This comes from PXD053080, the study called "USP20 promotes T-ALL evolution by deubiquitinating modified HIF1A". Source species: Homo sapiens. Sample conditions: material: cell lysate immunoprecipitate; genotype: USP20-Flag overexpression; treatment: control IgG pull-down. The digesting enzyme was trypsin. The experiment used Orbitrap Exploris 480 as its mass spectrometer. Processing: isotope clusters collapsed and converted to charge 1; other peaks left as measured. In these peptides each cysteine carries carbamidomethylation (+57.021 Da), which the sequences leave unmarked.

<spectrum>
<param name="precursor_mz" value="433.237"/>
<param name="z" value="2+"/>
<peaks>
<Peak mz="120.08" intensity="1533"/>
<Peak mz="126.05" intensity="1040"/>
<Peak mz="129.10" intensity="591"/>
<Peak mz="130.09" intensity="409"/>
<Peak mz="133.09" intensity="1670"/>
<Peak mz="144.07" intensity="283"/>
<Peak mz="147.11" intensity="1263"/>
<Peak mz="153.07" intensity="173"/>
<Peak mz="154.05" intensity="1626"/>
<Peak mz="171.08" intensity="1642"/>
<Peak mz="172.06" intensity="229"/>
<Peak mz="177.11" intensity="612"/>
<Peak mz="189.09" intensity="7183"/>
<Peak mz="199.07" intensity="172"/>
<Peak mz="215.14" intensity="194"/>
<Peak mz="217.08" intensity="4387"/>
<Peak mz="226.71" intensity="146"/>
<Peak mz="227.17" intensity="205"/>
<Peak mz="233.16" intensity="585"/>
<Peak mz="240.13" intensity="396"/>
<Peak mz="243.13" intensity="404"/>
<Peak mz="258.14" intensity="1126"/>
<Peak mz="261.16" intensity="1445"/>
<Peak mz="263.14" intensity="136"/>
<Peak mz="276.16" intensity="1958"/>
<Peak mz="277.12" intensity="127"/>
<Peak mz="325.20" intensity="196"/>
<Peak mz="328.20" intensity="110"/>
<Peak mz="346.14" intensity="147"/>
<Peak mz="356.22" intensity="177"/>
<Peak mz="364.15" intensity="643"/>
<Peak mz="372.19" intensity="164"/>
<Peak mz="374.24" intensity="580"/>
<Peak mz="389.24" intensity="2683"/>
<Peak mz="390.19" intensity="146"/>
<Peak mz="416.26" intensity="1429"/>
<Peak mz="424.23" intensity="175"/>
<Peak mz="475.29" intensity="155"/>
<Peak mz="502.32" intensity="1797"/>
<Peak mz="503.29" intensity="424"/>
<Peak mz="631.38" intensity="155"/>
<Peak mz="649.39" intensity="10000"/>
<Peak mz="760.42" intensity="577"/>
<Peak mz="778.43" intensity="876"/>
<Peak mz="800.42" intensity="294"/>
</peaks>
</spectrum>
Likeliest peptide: SEFLLEK
Posterior probability: 0.50
Alternatives: SELFLEK (0.10); SEIFLEK (0.10)
Precursor neutral mass: 864.459 Da
Explained peaks, taking the likeliest candidate:
ion	m/z
y5	649.39
a2	189.09
b2	217.08
y3	389.24
y2	276.16
y4	502.32
imm. F	120.08
int. FL	261.16
y1	147.11
y2-H2O	258.14
y6	778.43
b3	364.15
y1-H2O	129.10
int. FL-CO	233.16
int. FLL	374.24
y6-H2O	760.42
int. EFLL	503.29
y1-NH3	130.09
int. LE	243.13
int. LL	227.17
y5(2+)	325.20
int. LE-CO	215.14
int. LLE	356.22
precursor-H2O(2+)	424.23
b2-H2O	199.07
y5-H2O	631.38
b3-H2O	346.14
int. EF	277.12